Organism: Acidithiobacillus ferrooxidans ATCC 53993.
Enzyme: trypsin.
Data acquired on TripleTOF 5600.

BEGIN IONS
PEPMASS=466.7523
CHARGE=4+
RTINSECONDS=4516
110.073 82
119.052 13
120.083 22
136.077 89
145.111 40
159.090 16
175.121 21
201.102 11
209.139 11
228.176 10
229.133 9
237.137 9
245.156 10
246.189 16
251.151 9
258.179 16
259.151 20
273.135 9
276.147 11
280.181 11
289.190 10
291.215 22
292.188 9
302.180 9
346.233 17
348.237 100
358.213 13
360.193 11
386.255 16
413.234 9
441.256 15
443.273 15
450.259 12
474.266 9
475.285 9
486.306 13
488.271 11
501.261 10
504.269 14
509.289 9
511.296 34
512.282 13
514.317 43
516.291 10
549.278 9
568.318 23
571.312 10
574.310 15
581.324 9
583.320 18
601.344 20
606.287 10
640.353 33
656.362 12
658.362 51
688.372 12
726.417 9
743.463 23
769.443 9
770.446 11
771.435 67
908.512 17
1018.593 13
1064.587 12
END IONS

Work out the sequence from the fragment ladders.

Since the precursor at m/z 466.7523 has charge 4+, its neutral mass is 1862.980 Da.

y series, read from the C-terminus, beginning at water plus a proton (19.018):
y1 291.215: +272.197 = K(+144.10)
y2 348.237: +57.022 = G
y3 511.296: +163.059 = Y
y4 568.318: +57.022 = G
Difference between MH+ and the last y ion: 1295.67 = an unassigned stretch

b series, N-terminal end first, starting from the mass of a proton (1.007):
b2 386.255: +385.248 = a mass that would fit L/I + Q, after taking off the terminal +144.10
b3 443.273: +57.018 = G
b4 514.317: +71.044 = A
b5 601.344: +87.027 = S
b6 658.362: +57.018 = G
b7 771.435: +113.073 = L/I
b8 908.512: +137.077 = H
b10 1064.587: +156.075 = a mass that would fit G + V

From b 1064.587, y 568.318 and the neutral mass: 232.09 = a mass that would fit M + T

So far the sequence reads [385.248]GASGLH[156.075][232.09]GYGK[+144.1021], with masses in place of the unread parts. Read L as L or I.

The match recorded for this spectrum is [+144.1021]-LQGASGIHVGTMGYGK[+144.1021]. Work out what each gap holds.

[+144.1021]-LQ weighs 385.245, for the gap of 385.248.
VG weighs 156.090, for the gap of 156.075.
TM weighs 232.088, for the gap of 232.09.
Its calculated mass is 1862.992 Da, and the precursor gives 1862.980.

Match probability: 99%
Peak identities: {"y2": 348.237, "Imm-Y": 136.077, "Imm-H": 110.073, "b7": 771.435, "b6": 658.362, "b4": 514.317, "cleaved tag": 145.111, "y3": 511.296, "b6-H2O": 640.353, "y4": 568.318, "y1": 291.215, "b5": 601.344, "b11^2+": 583.320, "b8": 908.512, "b2": 386.255, "b3": 443.273, "b11-H2O^2+": 574.310, "b10": 1064.587, "y4-NH3^2+": 276.147, "int(IH)": 251.151}